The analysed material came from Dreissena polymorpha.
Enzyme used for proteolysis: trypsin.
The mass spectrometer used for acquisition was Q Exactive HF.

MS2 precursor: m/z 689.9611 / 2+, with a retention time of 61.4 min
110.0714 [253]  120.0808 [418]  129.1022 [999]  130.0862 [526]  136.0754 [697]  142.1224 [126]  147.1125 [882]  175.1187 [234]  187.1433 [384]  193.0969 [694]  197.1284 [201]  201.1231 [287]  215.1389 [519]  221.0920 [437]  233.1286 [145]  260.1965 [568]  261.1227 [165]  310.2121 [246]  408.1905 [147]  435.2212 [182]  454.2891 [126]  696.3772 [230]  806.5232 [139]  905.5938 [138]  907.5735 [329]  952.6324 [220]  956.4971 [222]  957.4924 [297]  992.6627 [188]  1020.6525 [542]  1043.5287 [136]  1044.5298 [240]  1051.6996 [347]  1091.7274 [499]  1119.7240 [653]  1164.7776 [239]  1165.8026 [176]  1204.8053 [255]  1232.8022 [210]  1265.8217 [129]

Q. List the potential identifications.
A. ITIVNRPLLVLK 99%

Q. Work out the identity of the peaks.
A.
m/z 129.1022: y1-18
m/z 130.0862: y1-17
m/z 147.1125: y1
m/z 187.1433: a2
m/z 197.1284: b2-18
m/z 215.1389: b2
m/z 260.1965: y2
m/z 310.2121: b3-18
m/z 454.2891: b8^2+
m/z 907.5735: b8
m/z 952.6324: y8
m/z 992.6627: a9
m/z 1020.6525: b9
m/z 1051.6996: y9
m/z 1091.7274: a10
m/z 1119.7240: b10
m/z 1164.7776: y10
m/z 1204.8053: a11
m/z 1232.8022: b11
m/z 1265.8217: y11

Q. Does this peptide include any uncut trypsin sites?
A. No missed cleavages.